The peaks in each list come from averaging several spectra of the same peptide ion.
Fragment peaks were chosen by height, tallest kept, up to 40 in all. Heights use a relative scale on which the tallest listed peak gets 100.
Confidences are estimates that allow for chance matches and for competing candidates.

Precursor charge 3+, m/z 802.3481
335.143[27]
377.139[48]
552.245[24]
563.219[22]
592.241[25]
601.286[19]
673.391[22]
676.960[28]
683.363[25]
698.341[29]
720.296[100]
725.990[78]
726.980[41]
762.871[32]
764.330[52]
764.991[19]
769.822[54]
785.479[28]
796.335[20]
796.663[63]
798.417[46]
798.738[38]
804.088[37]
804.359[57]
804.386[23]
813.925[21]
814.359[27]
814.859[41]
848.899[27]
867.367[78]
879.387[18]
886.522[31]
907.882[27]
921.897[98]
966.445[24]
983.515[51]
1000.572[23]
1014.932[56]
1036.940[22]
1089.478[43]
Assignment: NDFWSQHNLC[+57.0215]HVFQQEC[+57.0215]R
Confidence: confident, 99%
Intensity explained: 56%
Bonds covered: 11 of 17
Fragment matches:
| m/z | ion |
|---|---|
| 335.143 | y2 |
| 377.139 | b3 |
| 552.245 | y8++ |
| 563.219 | b4 |
| 592.241 | y4 |
| 676.960 | y15+++ |
| 720.296 | y5 |
| 725.990 | y16+++ |
| 764.330 | y17+++ |
| 769.822 | b12++ |
| 796.335 | parent-H2O+++ |
| 796.663 | parent-NH3+++ |
| 814.359 | y12++ |
| 814.859 | y12++ M+1 |
| 867.367 | y6 |
| 921.897 | y14++ |
| 966.445 | y7 |
| 1014.932 | y15++ |

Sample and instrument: Sample source (organism): Zea mays. Fragmentation | CID.